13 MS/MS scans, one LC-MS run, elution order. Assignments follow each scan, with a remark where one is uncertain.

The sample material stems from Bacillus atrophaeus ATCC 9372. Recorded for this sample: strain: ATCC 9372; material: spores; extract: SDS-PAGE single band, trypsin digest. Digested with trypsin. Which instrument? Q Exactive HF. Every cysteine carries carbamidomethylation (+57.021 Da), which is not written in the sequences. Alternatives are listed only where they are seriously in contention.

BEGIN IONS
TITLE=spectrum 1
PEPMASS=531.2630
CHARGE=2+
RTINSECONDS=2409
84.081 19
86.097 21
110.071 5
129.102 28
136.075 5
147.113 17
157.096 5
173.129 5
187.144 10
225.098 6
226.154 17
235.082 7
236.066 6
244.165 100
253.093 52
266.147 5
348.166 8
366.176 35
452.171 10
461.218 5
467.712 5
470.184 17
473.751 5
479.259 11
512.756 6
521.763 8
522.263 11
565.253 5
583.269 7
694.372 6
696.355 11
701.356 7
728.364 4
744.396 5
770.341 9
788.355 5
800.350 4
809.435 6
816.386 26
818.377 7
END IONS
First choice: DHIIISDPK with an aluminium ion in place of three protons (+23.958 Da) (unlocalised) (0.90)
Species: Bacillus atrophaeus
Marked peaks: [(84.081, "imm(K-NH3)"), (86.097, "imm(L/I)"), (110.071, "imm(H)"), (129.102, "y1-H2O"), (147.113, "y1"), (225.098, "a2"), (226.154, "y2-H2O"), (235.082, "b2-H2O"), (244.165, "y2"), (253.093, "b2"), (348.166, "b3-H2O"), (366.176, "b3"), (452.171, "y4-H2O"), (470.184, "y4"), (473.751, "y8²⁺"), (479.259, "b4"), (522.263, "precursor-H2O²⁺"), (565.253, "y5-H2O"), (583.269, "y5"), (696.355, "y6"), (800.350, "b7-H2O"), (809.435, "y7")]

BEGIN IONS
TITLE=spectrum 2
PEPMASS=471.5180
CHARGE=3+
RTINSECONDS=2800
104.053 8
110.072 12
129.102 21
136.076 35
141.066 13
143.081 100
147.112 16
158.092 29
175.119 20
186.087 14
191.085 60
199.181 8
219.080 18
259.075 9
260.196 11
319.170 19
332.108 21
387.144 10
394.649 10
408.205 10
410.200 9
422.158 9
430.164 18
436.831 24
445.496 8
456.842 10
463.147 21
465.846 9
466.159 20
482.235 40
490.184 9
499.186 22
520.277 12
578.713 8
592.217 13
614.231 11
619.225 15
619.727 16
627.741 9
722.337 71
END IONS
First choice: NAADYTAADYSGR with a calcium ion in place of two protons (+37.947 Da); the site is not settled (0.40); other (0.60)
Marked peaks: [(136.076, "imm(Y)"), (158.092, "a2"), (175.119, "y1"), (186.087, "b2"), (319.170, "y3"), (465.846, "precursor-NH3³⁺"), (482.235, "y4"), (578.713, "y10²⁺"), (614.231, "y11²⁺")]

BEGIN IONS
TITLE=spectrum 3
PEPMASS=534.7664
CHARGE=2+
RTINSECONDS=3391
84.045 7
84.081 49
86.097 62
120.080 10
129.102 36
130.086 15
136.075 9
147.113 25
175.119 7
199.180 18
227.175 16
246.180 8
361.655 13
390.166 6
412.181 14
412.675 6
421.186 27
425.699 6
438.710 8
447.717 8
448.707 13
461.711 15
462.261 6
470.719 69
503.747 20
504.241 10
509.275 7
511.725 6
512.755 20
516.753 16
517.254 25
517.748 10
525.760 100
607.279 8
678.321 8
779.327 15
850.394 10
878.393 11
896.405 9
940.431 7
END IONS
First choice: IILNDDTVK plus a calcium ion in place of two protons (+37.947 Da), site not determined (0.65); other (0.35)
Marked peaks: [(84.081, "imm(K-NH3)"), (86.097, "imm(L/I)"), (129.102, "y1-H2O"), (130.086, "y1-NH3"), (147.113, "y1"), (199.180, "a2"), (227.175, "b2"), (246.180, "y2"), (412.675, "y7-H2O²⁺"), (462.261, "y4"), (525.760, "precursor-H2O²⁺"), (607.279, "b5")]

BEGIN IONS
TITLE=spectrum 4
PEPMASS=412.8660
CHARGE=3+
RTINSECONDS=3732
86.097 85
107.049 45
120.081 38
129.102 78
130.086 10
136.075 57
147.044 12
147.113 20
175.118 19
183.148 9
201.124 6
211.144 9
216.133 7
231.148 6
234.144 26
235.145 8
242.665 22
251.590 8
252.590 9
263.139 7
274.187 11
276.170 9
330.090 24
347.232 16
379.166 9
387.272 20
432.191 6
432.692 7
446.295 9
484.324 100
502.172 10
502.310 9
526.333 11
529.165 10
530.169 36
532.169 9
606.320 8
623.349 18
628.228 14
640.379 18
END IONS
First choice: FKAEVYVLSK and an iron(III) ion in place of three protons (+52.911 Da), position not fixed by the fragments (0.90)
Species: Bacillus atrophaeus
Marked peaks: [(86.097, "imm(L/I)"), (120.081, "imm(F)"), (129.102, "y1-H2O"), (130.086, "y1-NH3"), (136.075, "imm(Y)"), (147.113, "y1"), (216.133, "y2-H2O"), (234.144, "y2"), (276.170, "b2"), (347.232, "y3"), (446.295, "y4"), (529.165, "b4"), (628.228, "b5")]

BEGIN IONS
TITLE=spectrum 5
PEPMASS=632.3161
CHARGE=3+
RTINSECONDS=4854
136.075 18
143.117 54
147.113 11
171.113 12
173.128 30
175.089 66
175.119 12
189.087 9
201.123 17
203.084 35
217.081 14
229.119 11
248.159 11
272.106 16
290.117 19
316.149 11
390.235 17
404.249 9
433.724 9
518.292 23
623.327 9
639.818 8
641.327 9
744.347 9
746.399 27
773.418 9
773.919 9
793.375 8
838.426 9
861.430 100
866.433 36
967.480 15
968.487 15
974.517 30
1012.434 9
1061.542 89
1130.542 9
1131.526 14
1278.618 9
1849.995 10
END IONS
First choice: GITDVEFYTPQHVEEK at M+3 (0.85); other (0.15)
Calculated monoisotopic mass: 1890.9000 Da | Species: Bacillus atrophaeus | Residues whose order the peaks leave open: G1-I2, T3-F7, P10-Q11, H12-E15
Marked peaks: [(136.075, "imm(Y)"), (143.117, "a2"), (147.113, "y1"), (171.113, "b2"), (316.149, "int TDV"), (433.724, "y7²⁺"), (641.327, "y5"), (744.347, "b7-H2O"), (866.433, "y7"), (967.480, "y8"), (968.487, "y8 isotope"), (1130.542, "y9")]

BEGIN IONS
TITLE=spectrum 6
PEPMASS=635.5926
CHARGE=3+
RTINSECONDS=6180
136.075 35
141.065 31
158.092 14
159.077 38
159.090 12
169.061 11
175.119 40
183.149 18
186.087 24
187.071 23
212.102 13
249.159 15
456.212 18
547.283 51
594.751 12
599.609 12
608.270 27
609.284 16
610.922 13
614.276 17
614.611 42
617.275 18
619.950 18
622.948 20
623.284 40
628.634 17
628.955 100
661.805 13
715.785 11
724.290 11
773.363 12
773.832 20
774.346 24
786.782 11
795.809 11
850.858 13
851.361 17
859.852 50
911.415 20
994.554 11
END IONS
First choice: not identified

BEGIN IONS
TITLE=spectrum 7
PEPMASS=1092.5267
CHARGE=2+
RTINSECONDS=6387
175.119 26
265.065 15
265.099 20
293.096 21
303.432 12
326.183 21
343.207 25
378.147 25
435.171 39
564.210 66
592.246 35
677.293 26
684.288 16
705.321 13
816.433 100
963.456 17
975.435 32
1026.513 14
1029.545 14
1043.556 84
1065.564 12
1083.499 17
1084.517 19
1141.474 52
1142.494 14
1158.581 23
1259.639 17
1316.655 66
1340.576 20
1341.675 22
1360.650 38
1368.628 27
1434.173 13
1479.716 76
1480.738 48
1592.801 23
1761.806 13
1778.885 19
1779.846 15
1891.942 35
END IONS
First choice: no reliable match

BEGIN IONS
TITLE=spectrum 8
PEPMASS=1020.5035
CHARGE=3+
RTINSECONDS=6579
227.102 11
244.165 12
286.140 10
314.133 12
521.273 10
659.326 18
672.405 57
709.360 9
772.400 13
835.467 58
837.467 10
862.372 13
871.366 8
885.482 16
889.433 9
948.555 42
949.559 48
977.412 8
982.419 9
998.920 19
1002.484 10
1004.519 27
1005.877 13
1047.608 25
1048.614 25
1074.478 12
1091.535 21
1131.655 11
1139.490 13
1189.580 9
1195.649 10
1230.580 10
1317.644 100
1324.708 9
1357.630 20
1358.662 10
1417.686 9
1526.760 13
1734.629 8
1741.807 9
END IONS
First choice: KAMVDQVLNGDGEVADVPESPLSWNYPK at M+1 (0.90)
Calculated monoisotopic mass: 3057.4754 Da | Species: Bacillus atrophaeus | Residues whose order the peaks leave open: K1-V7, N9-E13, V14-V17, P18-S20, P21-W24, N25-Y26, P27-K28
Marked peaks: [(244.165, "y2"), (286.140, "int GEV"), (314.133, "int PES"), (521.273, "y4"), (659.326, "y11²⁺"), (772.400, "b7"), (885.482, "b8"), (1004.519, "y8"), (1317.644, "y11"), (1357.630, "b13")]

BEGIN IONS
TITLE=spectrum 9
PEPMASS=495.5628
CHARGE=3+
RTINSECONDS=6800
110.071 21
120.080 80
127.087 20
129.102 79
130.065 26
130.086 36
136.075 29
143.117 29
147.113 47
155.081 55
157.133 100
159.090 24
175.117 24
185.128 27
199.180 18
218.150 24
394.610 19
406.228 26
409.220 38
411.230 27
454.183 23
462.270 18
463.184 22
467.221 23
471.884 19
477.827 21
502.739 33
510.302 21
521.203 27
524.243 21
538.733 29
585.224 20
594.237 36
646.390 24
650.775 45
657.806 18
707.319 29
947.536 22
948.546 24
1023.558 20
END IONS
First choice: ALIFDSLYDAYR with a calcium ion in place of two protons (+37.947 Da) (unlocalised) (0.90)
Species: Bacillus atrophaeus
Marked peaks: [(120.080, "imm(F)"), (136.075, "imm(Y)"), (157.133, "a2"), (175.117, "y1"), (185.128, "b2"), (409.220, "y3"), (471.884, "y11³⁺"), (524.243, "y4"), (585.224, "y9-H2O²⁺"), (594.237, "y9²⁺"), (650.775, "y10²⁺"), (707.319, "y11²⁺")]

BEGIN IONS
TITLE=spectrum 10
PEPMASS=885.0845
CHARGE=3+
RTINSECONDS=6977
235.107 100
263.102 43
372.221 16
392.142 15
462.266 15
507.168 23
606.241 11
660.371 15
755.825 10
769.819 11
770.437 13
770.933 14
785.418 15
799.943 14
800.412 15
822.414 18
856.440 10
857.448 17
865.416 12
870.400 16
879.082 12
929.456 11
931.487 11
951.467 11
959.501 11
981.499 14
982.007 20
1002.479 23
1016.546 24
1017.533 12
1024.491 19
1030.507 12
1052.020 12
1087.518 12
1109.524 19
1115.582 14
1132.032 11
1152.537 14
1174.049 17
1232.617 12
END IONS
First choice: DFEDVFEKYDVIVGPTTPTPAFK with a calcium ion in place of two protons (+37.947 Da) (unlocalised) (0.40); other (0.60)
Marked peaks: [(235.107, "a2"), (263.102, "b2"), (392.142, "b3"), (462.266, "y4"), (507.168, "b4"), (606.241, "b5"), (660.371, "y6"), (769.819, "b12²⁺"), (822.414, "y15²⁺"), (879.082, "precursor-H2O³⁺"), (959.501, "y9"), (1016.546, "y10"), (1024.491, "y18²⁺")]

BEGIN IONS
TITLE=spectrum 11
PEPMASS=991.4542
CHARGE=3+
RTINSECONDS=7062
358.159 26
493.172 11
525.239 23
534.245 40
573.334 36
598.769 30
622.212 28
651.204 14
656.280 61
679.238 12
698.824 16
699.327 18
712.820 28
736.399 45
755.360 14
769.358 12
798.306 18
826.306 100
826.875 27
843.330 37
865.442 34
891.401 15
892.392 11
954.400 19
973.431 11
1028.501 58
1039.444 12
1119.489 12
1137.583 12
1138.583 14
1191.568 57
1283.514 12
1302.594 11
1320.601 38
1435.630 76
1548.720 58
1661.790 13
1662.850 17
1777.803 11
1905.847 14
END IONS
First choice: M(+15.99)YE(-18.01)AEGFKIEDILDEYYEYGQQIK (0.60); M(+15.99)YEAE(-18.01)GFKIEDILDEYYEYGQQIK (0.25); other (0.15)
Species: Bacillus atrophaeus
Marked peaks (best match): [(358.159, "int IED"), (493.172, "b4"), (525.239, "b9-H2O²⁺"), (534.245, "b9²⁺"), (573.334, "y5"), (598.769, "b10²⁺"), (622.212, "b5"), (656.280, "b11²⁺"), (679.238, "b6"), (712.820, "b12²⁺"), (736.399, "y6"), (769.358, "b13²⁺"), (798.306, "a7"), (826.306, "b7"), (826.875, "b14²⁺"), (865.442, "y7"), (891.401, "b15²⁺"), (954.400, "b8"), (1028.501, "y8"), (1191.568, "y9"), (1302.594, "y10-H2O"), (1320.601, "y10"), (1435.630, "y11"), (1548.720, "y12"), (1661.790, "y13"), (1905.847, "y15")]

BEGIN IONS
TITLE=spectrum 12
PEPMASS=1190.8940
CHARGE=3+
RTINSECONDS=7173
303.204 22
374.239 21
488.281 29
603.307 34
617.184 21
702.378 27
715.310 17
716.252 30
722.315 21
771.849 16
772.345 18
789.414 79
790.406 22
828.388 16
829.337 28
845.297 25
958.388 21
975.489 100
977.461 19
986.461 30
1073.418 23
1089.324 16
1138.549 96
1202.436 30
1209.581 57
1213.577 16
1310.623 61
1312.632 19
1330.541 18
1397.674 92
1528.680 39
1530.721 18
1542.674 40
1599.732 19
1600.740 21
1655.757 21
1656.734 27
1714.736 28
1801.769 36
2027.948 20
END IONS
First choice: IPDDCEVEDEKLVLLSDAMSTAYWSVDNAGVK at M+1 (0.99)
Calculated monoisotopic mass: 3568.6589 Da | Species: Bacillus atrophaeus | Residues whose order the peaks leave open: I1-V7, L15-D17, G30-K32
Marked peaks: [(303.204, "y3"), (374.239, "y4"), (488.281, "y5"), (603.307, "y6"), (617.184, "int PDDCE"), (702.378, "y7"), (716.252, "int PDDCEV"), (722.315, "b12²⁺"), (771.849, "b13²⁺"), (772.345, "b13²⁺ isotope"), (789.414, "y8"), (828.388, "b14²⁺"), (829.337, "b7"), (958.388, "b8"), (975.489, "y9"), (977.461, "b17-NH3²⁺"), (1073.418, "b9"), (1138.549, "y10"), (1202.436, "b10"), (1209.581, "y11"), (1310.623, "y12"), (1330.541, "b11"), (1397.674, "y13"), (1528.680, "y14"), (1542.674, "b13"), (1599.732, "y15"), (1600.740, "y15 isotope"), (1655.757, "b14"), (2027.948, "y19")]

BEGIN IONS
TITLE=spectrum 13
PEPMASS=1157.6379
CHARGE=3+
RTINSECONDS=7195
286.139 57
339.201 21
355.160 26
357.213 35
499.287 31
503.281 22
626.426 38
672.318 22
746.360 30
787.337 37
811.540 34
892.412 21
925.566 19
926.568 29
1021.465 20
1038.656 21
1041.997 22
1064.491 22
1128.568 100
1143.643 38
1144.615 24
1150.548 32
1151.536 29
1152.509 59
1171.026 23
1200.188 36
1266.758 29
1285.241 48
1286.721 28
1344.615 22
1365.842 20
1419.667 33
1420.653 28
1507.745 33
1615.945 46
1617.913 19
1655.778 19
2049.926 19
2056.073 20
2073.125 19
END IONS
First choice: IDGVTADDIGIITIQDNVSYVDILNGKGPLVLK at M+2 (0.90)
Calculated monoisotopic mass: 3467.8763 Da | Species: Bacillus atrophaeus | Residues whose order the peaks leave open: I1-G3, V4-D7, G10-I11, T13-V18, S19-Y20, D22-I23, G26-K27, G28-K33
Marked peaks: [(286.139, "b3"), (626.426, "y6"), (672.318, "b7"), (787.337, "b8"), (811.540, "y8"), (925.566, "y9"), (926.568, "y9 isotope"), (1038.656, "y10"), (1143.643, "y21²⁺"), (1200.188, "y22²⁺"), (1266.758, "y12"), (1285.241, "y24²⁺"), (1365.842, "y13"), (1615.945, "y15")]